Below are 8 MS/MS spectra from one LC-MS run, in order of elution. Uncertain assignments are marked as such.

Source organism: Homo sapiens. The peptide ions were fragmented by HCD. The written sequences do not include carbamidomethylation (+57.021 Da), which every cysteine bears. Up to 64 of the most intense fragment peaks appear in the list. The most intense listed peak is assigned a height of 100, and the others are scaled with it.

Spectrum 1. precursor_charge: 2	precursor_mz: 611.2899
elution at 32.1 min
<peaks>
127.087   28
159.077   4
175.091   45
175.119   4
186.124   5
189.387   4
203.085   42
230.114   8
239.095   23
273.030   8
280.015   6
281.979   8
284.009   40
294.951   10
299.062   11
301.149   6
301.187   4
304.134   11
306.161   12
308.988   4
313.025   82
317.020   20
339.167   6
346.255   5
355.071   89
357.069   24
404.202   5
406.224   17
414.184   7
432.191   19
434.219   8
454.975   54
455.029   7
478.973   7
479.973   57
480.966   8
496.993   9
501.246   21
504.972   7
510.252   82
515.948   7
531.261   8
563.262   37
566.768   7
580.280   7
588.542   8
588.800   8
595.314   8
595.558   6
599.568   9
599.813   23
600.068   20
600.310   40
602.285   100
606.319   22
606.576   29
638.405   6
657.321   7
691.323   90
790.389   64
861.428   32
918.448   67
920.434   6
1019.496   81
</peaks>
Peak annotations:
y1	175.119
y2	306.161
y3	434.219
y4	563.262
y5	691.323
y6	790.389
y7	861.428
y8	918.448
y9	1019.496
y9^2	510.252
b2	203.085
b3	304.134
b5	432.191
b6	531.261
y9-18^2	501.246
y10-18^2	566.768
b5-18	414.184
a2	175.091
precursor-18^2	602.285
internal TG	159.077
internal TGA	230.114
Possible peptides: {"AMTGAVQEQMR": "firm"}
Chemical formula: C48H84N16O17S2; Bond coverage: 9 of 10; From protein: CDC42 small effector protein 1 (CDC42SE1, Q9NRR8); Observed mass: 1220.565 Da; Order not shown by the fragments: A1-M2

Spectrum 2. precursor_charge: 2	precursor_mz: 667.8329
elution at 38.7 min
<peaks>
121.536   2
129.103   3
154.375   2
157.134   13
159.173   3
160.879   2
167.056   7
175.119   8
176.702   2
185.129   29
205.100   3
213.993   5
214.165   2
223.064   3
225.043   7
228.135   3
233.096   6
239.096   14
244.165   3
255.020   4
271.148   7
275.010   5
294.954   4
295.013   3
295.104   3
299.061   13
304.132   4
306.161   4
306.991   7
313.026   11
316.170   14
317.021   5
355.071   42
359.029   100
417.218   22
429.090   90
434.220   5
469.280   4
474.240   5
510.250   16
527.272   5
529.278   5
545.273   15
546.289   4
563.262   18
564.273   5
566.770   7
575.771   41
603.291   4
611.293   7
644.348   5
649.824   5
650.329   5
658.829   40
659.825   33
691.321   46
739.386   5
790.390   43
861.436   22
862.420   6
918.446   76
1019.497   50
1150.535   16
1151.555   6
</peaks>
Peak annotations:
y1	175.119
y2	306.161
y3	434.220
y4	563.262
y5	691.321
y6	790.390
y7	861.436
y8	918.446
y9	1019.497
y9^2	510.250
y10	1150.535
y10^2	575.771
y11^2	611.293
b2	185.129
b3	316.170
b4	417.218
b5	474.240
b6	545.273
b7	644.348
y10-18^2	566.770
a2	157.134
precursor-18^2	658.829
internal MT-28	205.100
internal VQ	228.135
internal MT	233.096
internal AMT	304.132
Possible peptides: {"LAMTGAVQEQMR": "firm"}
Chemical formula: C54H95N17O18S2; Bond coverage: 11 of 11; From protein: CDC42 small effector protein 1 (CDC42SE1, Q9NRR8); Observed mass: 1333.651 Da; Order not shown by the fragments: none

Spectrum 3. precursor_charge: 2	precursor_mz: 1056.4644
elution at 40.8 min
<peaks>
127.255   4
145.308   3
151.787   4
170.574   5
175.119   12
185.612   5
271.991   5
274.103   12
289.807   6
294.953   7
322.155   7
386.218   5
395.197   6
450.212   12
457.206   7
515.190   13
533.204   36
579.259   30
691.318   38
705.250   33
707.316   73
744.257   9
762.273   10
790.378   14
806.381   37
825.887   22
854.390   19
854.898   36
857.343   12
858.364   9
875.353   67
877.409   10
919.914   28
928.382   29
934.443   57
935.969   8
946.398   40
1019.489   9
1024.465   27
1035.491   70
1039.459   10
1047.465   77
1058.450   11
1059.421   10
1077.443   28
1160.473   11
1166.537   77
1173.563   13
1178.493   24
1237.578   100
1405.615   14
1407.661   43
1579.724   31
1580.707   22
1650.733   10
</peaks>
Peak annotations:
y1	175.119
y2	322.155
y3	450.212
y4	579.259
y5	707.316
y6	806.381
y7	877.409
y8	934.443
y9	1035.491
y10	1166.537
y11	1237.578
y13	1407.661
y15	1579.724
y15^2	790.378
y16	1650.733
y16^2	825.887
y17^2	854.390
y18^2	919.914
b3	274.103
b6	533.204
b8	705.250
b9	762.273
b10	875.353
b11	946.398
b12	1077.443
b13	1178.493
b16	1405.615
y3-64	386.218
y11-64	1173.563
b6-18	515.190
b9-18	744.257
b10-18	857.343
b11-18	928.382
b12-18	1059.421
b13-18	1160.473
precursor-64^2	1024.465
precursor-18^2	1047.465
y17^2 isotope	854.898
Possible peptides: {"SGEMGAGDGLAMTGAVQEQM[Oxidation]R": "firm"}
Chemical formula: C82H138N26O33S3; Bond coverage: 17 of 20; From protein: CDC42 small effector protein 1 (CDC42SE1, Q9NRR8); Observed mass: 2110.914 Da; Order not shown by the fragments: S1-E3, G7-D8

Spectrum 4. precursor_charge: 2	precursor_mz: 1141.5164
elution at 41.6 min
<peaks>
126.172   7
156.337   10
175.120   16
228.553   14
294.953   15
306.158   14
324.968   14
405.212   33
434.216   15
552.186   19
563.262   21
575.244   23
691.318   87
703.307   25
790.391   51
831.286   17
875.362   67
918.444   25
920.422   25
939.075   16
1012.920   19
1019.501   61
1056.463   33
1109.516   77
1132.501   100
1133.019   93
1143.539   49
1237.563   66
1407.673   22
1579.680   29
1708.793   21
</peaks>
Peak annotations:
y1	175.120
y2	306.158
y3	434.216
y4	563.262
y5	691.318
y6	790.391
y8	918.444
y9	1019.501
y11	1237.563
y13	1407.673
y21^2	1056.463
b6	575.244
b8	703.307
b10	875.362
precursor-64^2	1109.516
precursor-18^2	1132.501
precursor-17^2	1133.019
Possible peptides: {"IGSGEMGAGDGLAM[Oxidation]TGAVQEQMR": "firm"}
Chemical formula: C90H152N28O35S3; Bond coverage: 13 of 22; From protein: CDC42 small effector protein 1 (CDC42SE1, Q9NRR8); Observed mass: 2281.018 Da; Order not shown by the fragments: I1-G2, S3-M6, G7-A8, G9-D10, G11-L12, A13-M14, G16-A17

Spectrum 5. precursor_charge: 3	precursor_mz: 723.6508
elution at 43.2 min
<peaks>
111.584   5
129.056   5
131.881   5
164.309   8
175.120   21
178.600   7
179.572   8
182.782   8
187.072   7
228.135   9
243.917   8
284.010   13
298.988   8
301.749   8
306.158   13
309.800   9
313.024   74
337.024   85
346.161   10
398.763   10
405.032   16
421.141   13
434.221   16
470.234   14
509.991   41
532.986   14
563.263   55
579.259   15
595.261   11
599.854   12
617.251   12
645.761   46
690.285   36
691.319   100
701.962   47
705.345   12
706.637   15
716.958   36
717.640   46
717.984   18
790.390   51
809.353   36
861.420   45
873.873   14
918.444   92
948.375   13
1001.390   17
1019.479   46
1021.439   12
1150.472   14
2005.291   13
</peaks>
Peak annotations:
y1	175.120
y2	306.158
y3	434.221
y4	563.263
y5	691.319
y5^2	346.161
y6	790.390
y7	861.420
y8	918.444
y9	1019.479
b11	948.375
b13	1150.472
b12-18	1001.390
precursor-18^3	717.640
precursor-17^3	717.984
internal GE	187.072
internal VQ	228.135
internal SGEM[Oxidation]	421.141
Possible peptides: {"GSGEM[Oxidation]GAGDGLAMTGAVQEQMR": "good"}
Chemical formula: C84H141N27O34S3; Bond coverage: 10 of 21; From protein: CDC42 small effector protein 1 (CDC42SE1, Q9NRR8); Observed mass: 2167.931 Da; Order not shown by the fragments: G1-L11, A12-M13

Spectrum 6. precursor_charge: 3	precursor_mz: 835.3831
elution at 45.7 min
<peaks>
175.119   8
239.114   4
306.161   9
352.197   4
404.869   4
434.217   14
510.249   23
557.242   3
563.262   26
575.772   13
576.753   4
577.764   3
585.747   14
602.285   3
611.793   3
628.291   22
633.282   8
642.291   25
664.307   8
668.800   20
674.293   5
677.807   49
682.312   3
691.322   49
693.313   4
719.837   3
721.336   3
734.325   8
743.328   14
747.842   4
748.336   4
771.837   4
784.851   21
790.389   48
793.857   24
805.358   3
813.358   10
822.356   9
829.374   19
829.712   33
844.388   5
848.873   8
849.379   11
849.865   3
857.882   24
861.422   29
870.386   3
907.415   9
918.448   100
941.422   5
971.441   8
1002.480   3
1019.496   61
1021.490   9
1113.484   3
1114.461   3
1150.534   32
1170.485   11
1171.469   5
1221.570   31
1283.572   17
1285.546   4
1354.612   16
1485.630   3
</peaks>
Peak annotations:
y1	175.119
y2	306.161
y3	434.217
y4	563.262
y5	691.322
y6	790.389
y7	861.422
y8	918.448
y9	1019.496
y9^2	510.249
y10	1150.534
y10^2	575.772
y11	1221.570
b2	239.114
b3	352.197
b7	682.312
b8	813.358
b9	870.386
b10	941.422
b12^2	557.242
b13	1170.485
b13^2	585.747
b14	1283.572
b14^2	642.291
b15	1354.612
b15^2	677.807
b16	1485.630
b16^2	743.328
b17^2	793.857
b18^2	822.356
b19^2	857.882
b20^2	907.415
b21^2	971.441
y5-17	674.293
y7-17	844.388
y9-17	1002.480
y11-18^2	602.285
b7-18	664.307
b14-18^2	633.282
b15-18^2	668.800
b16-18^2	734.325
b17-18^2	784.851
b19-18^2	848.873
precursor-18^3	829.374
precursor-17^3	829.712
b19-18^2 isotope	849.379
Possible peptides: {"THIGSGEMGAGDGLAMTGAVQEQMR": "firm"}
Chemical formula: C100H166N32O37S3; Bond coverage: 19 of 24; From protein: CDC42 small effector protein 1 (CDC42SE1, Q9NRR8); Observed mass: 2503.127 Da; Order not shown by the fragments: T1-H2, G4-E7, G11-D12

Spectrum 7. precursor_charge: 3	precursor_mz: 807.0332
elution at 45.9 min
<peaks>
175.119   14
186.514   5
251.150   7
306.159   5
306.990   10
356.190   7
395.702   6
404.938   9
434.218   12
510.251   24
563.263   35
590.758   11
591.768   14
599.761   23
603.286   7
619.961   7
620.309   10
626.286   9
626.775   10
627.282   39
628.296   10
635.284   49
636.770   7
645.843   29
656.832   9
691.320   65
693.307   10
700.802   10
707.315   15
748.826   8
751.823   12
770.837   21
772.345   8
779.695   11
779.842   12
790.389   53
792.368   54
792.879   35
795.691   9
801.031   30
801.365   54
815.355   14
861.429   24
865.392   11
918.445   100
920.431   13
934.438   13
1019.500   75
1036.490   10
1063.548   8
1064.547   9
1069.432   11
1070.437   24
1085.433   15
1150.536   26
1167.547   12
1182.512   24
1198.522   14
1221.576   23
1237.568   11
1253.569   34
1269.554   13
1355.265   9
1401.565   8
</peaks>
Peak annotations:
y1	175.119
y2	306.159
y3	434.218
y4	563.263
y5	691.320
y6	790.389
y6^2	395.702
y7	861.429
y8	918.445
y9	1019.500
y9^2	510.251
y10	1150.536
y11	1221.576
b2	251.150
b12	1085.433
b13	1198.522
b13^2	599.761
b14	1269.554
b14^2	635.284
b15^2	700.802
b17^2	779.842
b18^2	815.355
b9-64	792.368
b13-18^2	590.758
b17-18^2	770.837
precursor-18^3	801.031
precursor-17^3	801.365
Possible peptides: {"HIGSGEM[Oxidation]GAGDGLAMTGAVQEQMR": "firm"}
Chemical formula: C96H159N31O36S3; Bond coverage: 13 of 23; From protein: CDC42 small effector protein 1 (CDC42SE1, Q9NRR8); Observed mass: 2418.078 Da; Order not shown by the fragments: H1-I2, G3-G12

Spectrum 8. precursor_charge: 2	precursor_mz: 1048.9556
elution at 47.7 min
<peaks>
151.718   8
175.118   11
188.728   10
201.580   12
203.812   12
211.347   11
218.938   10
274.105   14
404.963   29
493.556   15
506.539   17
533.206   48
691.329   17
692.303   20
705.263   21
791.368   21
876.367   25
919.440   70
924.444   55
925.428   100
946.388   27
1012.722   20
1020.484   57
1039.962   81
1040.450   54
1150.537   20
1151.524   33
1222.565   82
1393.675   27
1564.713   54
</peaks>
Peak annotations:
y1	175.118
y5	692.303
y6	791.368
y8	919.440
y9	1020.484
y10	1151.524
y11	1222.565
y15	1564.713
b3	274.105
b6	533.206
b8	705.263
b11	946.388
precursor-18^2	1039.962
precursor-17^2	1040.450
Possible peptides: {"SGEMGAGDGLAMTGAVQEQ[Deamidated]MR": "tentative", "SGEMGAGDGLAMTGAVQ[Deamidated]EQMR": "tentative"}
Same sequence; the site is what is uncertain.
From protein: CDC42 small effector protein 1 (CDC42SE1, Q9NRR8); Observed mass: 2095.897 Da